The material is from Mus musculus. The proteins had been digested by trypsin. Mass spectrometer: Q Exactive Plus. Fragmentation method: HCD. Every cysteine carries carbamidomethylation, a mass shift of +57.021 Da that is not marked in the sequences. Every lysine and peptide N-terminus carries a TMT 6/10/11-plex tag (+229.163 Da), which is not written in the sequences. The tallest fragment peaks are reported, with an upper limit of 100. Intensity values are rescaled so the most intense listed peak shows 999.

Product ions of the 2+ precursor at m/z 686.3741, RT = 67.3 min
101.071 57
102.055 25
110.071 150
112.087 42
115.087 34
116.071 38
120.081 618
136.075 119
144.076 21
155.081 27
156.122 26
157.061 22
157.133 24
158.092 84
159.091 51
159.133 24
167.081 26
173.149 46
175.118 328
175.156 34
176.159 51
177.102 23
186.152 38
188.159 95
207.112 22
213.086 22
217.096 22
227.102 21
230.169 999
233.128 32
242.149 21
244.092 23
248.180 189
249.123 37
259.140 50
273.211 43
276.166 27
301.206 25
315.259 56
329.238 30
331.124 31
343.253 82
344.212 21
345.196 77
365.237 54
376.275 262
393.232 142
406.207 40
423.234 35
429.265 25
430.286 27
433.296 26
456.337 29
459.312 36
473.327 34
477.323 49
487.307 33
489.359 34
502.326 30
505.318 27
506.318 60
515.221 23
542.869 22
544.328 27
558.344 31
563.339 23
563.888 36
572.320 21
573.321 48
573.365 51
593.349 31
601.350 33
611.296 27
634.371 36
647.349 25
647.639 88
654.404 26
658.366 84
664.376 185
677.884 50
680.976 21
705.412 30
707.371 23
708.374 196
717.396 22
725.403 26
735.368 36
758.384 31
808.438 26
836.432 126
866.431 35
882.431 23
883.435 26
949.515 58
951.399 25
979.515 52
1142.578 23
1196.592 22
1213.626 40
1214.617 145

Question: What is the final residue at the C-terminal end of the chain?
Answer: It is arginine (R).

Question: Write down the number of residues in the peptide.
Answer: 9 residues.

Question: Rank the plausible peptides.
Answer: YISDQLFTR
Confidence in the match: almost certain

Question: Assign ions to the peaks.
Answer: 101.071: Q immonium; 112.087: R-NH3 immonium; 120.081: F immonium; 136.075: Y immonium; 158.092: y1-NH3; 175.118: y1; 230.169: cleaved tag; 259.140: y2-NH3; 276.166: y2; 331.124: internal SDQ; 365.237: a1; 393.232: b1; 406.207: y3-NH3; 423.234: y3; 506.318: b2; 593.349: b3; 647.349: y5-NH3; 664.376: y5; 708.374: b4; 808.438: a5; 836.432: b5; 866.431: y7; 949.515: b6; 979.515: y8